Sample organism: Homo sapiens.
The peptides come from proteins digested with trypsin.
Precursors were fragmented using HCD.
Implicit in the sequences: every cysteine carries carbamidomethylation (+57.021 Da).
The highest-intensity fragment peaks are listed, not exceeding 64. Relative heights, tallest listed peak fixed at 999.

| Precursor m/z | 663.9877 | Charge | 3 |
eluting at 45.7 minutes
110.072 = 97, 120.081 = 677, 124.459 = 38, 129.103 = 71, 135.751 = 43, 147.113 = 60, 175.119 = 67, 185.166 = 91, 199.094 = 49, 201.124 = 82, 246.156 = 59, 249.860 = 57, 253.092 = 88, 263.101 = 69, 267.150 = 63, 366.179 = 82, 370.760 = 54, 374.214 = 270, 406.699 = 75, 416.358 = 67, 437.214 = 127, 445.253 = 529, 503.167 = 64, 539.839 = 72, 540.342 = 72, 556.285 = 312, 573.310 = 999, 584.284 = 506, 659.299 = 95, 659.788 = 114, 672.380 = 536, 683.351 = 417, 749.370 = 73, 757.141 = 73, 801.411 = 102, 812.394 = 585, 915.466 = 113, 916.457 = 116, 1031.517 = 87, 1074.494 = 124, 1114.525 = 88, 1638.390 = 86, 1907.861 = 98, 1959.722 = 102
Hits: {"HDIAFVEFDNEVQAGAAR at M+1": "90%"}
Explained intensity: 78% | Protein match: U1 small nuclear ribonucleoprotein A (SNRPA, P09012) | Protein positions: 244-261 | Observed mass: 1988.941 Da (M+1 peak)
Peaks accounted for: immonium H at 110.072, immonium F at 120.081, y1 at 175.119, y2 at 246.156, b2 at 253.092, FD internal at 263.101, b3 at 366.179, y4 at 374.214, b7++ at 406.699, b4 at 437.214, y5 at 445.253, y6-NH3 at 556.285, y6 at 573.310, b5 at 584.284, b11++ at 659.299, y7 at 672.380, b6 at 683.351, y8 at 801.411, b7 at 812.394, y9 at 915.466, b9 at 1074.494